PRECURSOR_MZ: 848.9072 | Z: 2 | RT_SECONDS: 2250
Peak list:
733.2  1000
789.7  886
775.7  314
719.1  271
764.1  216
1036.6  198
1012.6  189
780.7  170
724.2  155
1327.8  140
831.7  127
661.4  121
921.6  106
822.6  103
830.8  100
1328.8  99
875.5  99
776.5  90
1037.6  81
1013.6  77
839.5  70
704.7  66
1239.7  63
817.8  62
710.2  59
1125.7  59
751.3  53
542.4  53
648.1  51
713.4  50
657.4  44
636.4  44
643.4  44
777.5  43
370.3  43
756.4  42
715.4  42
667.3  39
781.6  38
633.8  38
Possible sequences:
  GITGENLHVDSGFHIT (probable, 90%)
Mods: none
Calculated monoisotopic mass: 1695.8216 Da
Intensity explained: 66%
Backbone bonds with an ion: 11 of 15
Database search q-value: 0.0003
Protein's organism: Bacillus subtilis
Observed mass: 1695.800 Da
Cleavage: one end was not made by the enzyme
Order not shown by the fragments: G1-I2, G4-E5, S11-F13
Labelled peaks:
y3 370.3
y6-H2O 643.4
a7 657.4
y6 661.4
b7-H2O 667.3
y13++ 713.4
b14++ 733.2
y14++ 764.1
b15++ 789.7
b8 822.6
y8 875.5
b9 921.6
y9 1012.6
y9 isotope 1013.6
b10 1036.6
b10 isotope 1037.6
y10 1125.7
y11 1239.7
b13 1327.8
b13 isotope 1328.8

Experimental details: Sample species: Bacillus subtilis subsp. subtilis str. 168. Recorded for this sample: strain: 168 trp+; material: cells (intracellular proteins); extract: Arg-C digest; method: LTQ Orbitrap Elite, CID. The peptide ions were fragmented by CID. Fragments were measured at unit resolution, so match them within 0.5 m/z.